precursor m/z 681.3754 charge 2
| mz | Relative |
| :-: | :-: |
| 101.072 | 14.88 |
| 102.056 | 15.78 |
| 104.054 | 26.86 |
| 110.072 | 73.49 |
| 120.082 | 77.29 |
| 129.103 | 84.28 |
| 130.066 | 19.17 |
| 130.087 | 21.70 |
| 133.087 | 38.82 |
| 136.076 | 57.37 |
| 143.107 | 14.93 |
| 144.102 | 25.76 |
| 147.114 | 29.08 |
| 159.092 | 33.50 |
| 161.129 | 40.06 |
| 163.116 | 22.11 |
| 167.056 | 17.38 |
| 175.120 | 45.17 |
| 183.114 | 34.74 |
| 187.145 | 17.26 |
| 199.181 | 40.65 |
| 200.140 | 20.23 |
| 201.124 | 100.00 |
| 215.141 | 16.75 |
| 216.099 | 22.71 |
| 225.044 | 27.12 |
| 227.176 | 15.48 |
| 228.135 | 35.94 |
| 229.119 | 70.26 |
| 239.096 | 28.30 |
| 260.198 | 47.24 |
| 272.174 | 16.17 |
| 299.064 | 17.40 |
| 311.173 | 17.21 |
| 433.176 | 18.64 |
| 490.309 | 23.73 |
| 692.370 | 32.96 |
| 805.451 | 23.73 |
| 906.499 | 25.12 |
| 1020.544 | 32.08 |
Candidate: unknown
Precursor neutral mass: 1360.736 Da

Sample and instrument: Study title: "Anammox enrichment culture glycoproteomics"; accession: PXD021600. The study covers Candidatus Kuenenia stuttgartensis and Candidatus Brocadia sapporoensis. Peptides were produced with trypsin as the protease. MS/MS on Q Exactive, fragmentation by HCD.